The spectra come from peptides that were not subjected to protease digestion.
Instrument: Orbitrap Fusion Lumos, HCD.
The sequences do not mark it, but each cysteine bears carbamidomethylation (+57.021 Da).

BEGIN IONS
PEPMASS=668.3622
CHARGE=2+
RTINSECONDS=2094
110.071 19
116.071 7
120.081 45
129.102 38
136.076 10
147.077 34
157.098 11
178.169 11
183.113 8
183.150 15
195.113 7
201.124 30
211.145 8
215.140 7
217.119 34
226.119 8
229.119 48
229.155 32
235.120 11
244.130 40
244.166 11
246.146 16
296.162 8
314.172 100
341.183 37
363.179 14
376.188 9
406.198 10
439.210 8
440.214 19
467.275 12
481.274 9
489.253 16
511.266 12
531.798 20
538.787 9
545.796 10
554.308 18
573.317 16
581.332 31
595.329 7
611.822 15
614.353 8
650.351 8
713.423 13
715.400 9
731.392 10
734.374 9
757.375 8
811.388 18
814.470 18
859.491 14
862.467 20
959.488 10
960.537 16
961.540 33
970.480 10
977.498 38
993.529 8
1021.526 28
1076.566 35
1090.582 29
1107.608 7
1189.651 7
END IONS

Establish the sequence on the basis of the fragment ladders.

Precursor (2+) at m/z 668.3622: neutral mass 1334.710 Da.

y-ion series, C-terminus onward, starting at 19.018 (water plus a proton):
y 147.077: +128.059 = a mass that would fit Q, or A + G
y 246.146: +99.069 = V
y 731.392: +485.246 = an open gap
y 859.491: +128.099 = K
y 960.537: +101.046 = T
y 1107.608: +147.071 = F
Whole peptide (MH+) minus the last y ion: 228.11 = a mass that would fit D + L/I, or E + V, or M + P

With a proton (1.007) as the starting point, the b ladder from the N-terminus reads:
b2 229.119: +228.112 = a mass that would fit D + L/I, or E + V, or M + P
b3 376.188: +147.069 = F
b 734.374: +358.186 = an open gap
b 862.467: +128.093 = K
b 977.498: +115.031 = D
b 1090.582: +113.084 = L/I
b 1189.651: +99.069 = V
How far from the last b ion to MH+ minus water? 128.06 = a mass that would fit Q, or A + G

Across the two ladders, b 734.374 to the complement of y 731.392: 129.04 = E

Reading, N- to C-terminus: (228.112 Da)FTKEKDLV(128.059 Da) (unresolved stretches are given as masses). Any L could be I.

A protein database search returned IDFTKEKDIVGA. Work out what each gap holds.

ID accounts for the 228.112 gap (calc. 228.111).
GA accounts for the 128.059 gap (calc. 128.059).
The peptide's calculated mass is 1334.708 Da.

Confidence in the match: confident, 99%
Fragment annotation: F immonium = 120.081, y2 = 147.077, a2 = 201.124, b2 = 229.119, y3 = 246.146, b3 = 376.188, b8²⁺ = 489.253, b9²⁺ = 545.796, y10²⁺ = 554.308, b10²⁺ = 595.329, y11²⁺ = 611.822, y7 = 731.392, b6 = 734.374, y8 = 859.491, b7 = 862.467, b8-H2O = 959.488, y9 = 960.537, b8 = 977.498, b9 = 1090.582, y10 = 1107.608, b10 = 1189.651